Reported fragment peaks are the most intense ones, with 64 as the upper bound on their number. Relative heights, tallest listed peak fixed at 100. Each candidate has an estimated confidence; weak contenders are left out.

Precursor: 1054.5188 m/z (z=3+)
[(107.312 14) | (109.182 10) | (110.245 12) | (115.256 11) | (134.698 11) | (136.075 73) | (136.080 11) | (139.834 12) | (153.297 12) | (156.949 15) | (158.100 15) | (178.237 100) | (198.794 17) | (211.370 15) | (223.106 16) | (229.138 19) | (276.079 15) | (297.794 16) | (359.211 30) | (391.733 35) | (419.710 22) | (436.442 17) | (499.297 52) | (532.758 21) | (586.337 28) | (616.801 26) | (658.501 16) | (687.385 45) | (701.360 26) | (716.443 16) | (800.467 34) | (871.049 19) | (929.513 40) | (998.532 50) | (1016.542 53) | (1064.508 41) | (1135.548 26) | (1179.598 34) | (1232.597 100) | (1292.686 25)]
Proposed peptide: [TMT6plex]-EVGATIESYISYC[Carbamidomethyl]GGLPAPEHSDNPLR [0.99]
Mods: a TMT 6/10/11-plex tag on the N-terminus and carbamidomethylation on C13 | Elemental formula: C135[13C]4H214N35[15N]O46S | Mass error: +0.2 ppm | Protein: Saccharopine dehydrogenase (NAD(+), L-glutamate-forming) (AASS, A0ABI7W0N0) | Organism: Felis catus | Observed mass: 3160.535 Da | Order taken from the database: V2-A4, S11-L16, P19-E20, S22-D23, N24-R27
Ion assignments:
[(107.312 14) "?" | (109.182 10) "?" | (110.245 12) "?" | (115.256 11) "?" | (134.698 11) "?" | (136.075 73) "immonium Y" | (136.080 11) "?" | (139.834 12) "?" | (153.297 12) "?" | (156.949 15) "?" | (158.100 15) "?" | (178.237 100) "?" | (198.794 17) "?" | (211.370 15) "?" | (223.106 16) "?" | (229.138 19) "?" | (276.079 15) "?" | (297.794 16) "?" | (359.211 30) "b1" | (391.733 35) "?" | (419.710 22) "y7++" | (436.442 17) "?" | (499.297 52) "y4" | (532.758 21) "y9++" | (586.337 28) "b4" | (616.801 26) "y11++" | (658.501 16) "?" | (687.385 45) "b5" | (701.360 26) "y6" | (716.443 16) "?" | (800.467 34) "b6" | (871.049 19) "?" | (929.513 40) "b7" | (998.532 50) "b8-H2O" | (1016.542 53) "b8" | (1064.508 41) "y9" | (1135.548 26) "y10" | (1179.598 34) "b9" | (1232.597 100) "y11" | (1292.686 25) "b10"]

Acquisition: In terms of species, the sample is from Felis catus. The sample: material: kidney cortex. Proteins were proteolysed with trypsin. Recorded on Orbitrap Fusion Lumos.